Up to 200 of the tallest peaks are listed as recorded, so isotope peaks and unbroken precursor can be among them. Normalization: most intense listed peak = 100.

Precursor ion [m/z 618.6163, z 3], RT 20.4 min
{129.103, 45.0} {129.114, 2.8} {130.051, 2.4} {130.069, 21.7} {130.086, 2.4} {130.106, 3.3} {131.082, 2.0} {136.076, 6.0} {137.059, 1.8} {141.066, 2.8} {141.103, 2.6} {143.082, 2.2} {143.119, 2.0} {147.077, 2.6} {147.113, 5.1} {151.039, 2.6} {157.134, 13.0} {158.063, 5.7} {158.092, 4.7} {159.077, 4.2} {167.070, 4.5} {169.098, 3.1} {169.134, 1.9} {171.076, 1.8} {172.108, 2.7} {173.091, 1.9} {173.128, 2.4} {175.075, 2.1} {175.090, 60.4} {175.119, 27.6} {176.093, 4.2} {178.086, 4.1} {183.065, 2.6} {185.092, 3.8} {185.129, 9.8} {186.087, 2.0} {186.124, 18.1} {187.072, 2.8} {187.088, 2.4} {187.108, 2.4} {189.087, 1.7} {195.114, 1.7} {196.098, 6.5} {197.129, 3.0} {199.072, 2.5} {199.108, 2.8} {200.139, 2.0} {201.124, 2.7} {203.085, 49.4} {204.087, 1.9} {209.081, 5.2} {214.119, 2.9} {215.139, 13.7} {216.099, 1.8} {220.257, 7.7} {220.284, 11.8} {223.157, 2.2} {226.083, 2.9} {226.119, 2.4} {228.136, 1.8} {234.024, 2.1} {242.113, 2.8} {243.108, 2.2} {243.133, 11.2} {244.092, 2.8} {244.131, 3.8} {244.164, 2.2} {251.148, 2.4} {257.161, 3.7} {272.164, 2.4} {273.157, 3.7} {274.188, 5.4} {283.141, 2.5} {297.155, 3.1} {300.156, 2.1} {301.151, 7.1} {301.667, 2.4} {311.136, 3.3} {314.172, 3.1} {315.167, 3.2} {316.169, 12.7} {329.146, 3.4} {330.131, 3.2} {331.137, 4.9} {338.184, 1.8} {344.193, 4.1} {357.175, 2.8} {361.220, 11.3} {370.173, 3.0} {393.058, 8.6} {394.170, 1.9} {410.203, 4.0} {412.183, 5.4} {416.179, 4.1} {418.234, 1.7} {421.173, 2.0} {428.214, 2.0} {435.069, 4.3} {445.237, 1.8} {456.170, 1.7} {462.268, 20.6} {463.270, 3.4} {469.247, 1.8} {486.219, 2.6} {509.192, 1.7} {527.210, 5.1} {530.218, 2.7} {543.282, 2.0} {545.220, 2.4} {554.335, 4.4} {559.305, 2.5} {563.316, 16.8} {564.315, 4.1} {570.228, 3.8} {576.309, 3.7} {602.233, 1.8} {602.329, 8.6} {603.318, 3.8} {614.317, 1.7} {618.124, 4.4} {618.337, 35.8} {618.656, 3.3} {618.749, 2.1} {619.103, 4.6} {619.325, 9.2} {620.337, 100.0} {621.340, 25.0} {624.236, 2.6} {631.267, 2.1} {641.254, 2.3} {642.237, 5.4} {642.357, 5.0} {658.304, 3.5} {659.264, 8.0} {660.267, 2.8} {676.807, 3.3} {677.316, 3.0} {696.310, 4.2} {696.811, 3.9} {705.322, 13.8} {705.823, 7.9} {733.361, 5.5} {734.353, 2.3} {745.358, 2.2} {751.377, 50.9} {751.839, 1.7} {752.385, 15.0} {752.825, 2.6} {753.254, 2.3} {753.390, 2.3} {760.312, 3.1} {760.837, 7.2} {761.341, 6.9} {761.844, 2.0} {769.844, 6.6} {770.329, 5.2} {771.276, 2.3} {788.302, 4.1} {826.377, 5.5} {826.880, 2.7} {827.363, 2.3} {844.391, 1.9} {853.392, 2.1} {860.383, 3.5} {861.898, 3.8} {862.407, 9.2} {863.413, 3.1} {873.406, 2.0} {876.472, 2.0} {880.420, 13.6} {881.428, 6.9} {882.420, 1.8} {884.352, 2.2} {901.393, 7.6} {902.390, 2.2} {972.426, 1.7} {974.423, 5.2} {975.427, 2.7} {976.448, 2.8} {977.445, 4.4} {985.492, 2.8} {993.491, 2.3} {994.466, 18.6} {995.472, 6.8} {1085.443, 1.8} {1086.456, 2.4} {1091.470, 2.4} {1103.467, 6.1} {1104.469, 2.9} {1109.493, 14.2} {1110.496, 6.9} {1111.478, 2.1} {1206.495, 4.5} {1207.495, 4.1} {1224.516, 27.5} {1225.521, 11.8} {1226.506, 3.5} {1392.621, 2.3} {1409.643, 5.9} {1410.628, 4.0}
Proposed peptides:
#1 MALEGKDDNEMGTTSVR, 99%
Modifications: none
Share of listed intensity explained: 64%
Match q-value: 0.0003
Stretches of unproven order: none
Peak labels: imm. R = 129.114, int. GT-CO = 131.082, int. GT-H2O = 141.066, int. AL-CO = 157.134, y(1)-NH3 = 158.092, int. GT = 159.077, int. SV-H2O = 169.098, int. TS-H2O = 171.076, y(3)-H2O^2+ = 172.108, a(2) = 175.090, y(1) = 175.119, a(2) isotope = 176.093, int. AL = 185.129, int. GK = 186.124, int. EG = 187.072, int. SV = 187.108, int. TS = 189.087, b(2) = 203.085, b(2) isotope = 204.087, int. LE-CO = 215.139, int. NE-CO = 216.099, int. NE-H2O = 226.083, int. LE = 243.133, int. NE = 244.092, int. KD = 244.131, y(2)-NH3 = 257.161, y(5)-H2O^2+ = 273.157, y(2) = 274.188, int. EGK-H2O = 297.155, int. LEG = 300.156, int. GKD = 301.151, y(6)-H2O^2+ = 301.667, int. ALE = 314.172, int. EGK = 315.167, b(3) = 316.169, y(3)-NH3 = 344.193, y(3) = 361.220, int. GKDD = 416.179, y(4)-NH3 = 445.237, y(4) = 462.268, y(4) isotope = 463.270, y(5) = 563.316, y(5) isotope = 564.315, y(6)-H2O = 602.329, y(6) = 620.337, y(6) isotope = 621.340, y(12)^2+ = 676.807, y(13)-H2O^2+ = 696.310, y(13)-H2O^2+ isotope = 696.811, y(13)^2+ = 705.322, y(13)^2+ isotope = 705.823, y(7)-H2O = 733.361, y(7)-NH3 = 734.353, b(7) = 745.358, y(7) = 751.377, y(7) isotope = 752.385, y(7) 2nd isotope = 753.390, y(14)-H2O^2+ = 760.837, y(14)-H2O^2+ isotope = 761.341, y(14)-H2O^2+ 2nd isotope = 761.844, y(14)^2+ = 769.844, y(15)^2+ = 826.377, y(15)^2+ isotope = 826.880, y(16)-NH3^2+ = 853.392, b(8) = 860.383, y(16)^2+ = 861.898, y(8)-H2O = 862.407, y(8)-H2O isotope = 863.413, y(8) = 880.420, y(8) isotope = 881.428, b(9) = 974.423, b(9) isotope = 975.427, y(9)-H2O = 976.448, y(9)-NH3 = 977.445, y(9) = 994.466, y(9) isotope = 995.472, y(10)-H2O = 1091.470, b(10) = 1103.467, b(10) isotope = 1104.469, y(10) = 1109.493, y(10) isotope = 1110.496, y(11)-H2O = 1206.495, y(11)-H2O isotope = 1207.495, y(11) = 1224.516, y(11) isotope = 1225.521, y(13)-NH3 = 1392.621, y(13) = 1409.643

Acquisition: Digestion was done with trypsin. Spectra from Q Exactive HF, fragmentation method HCD.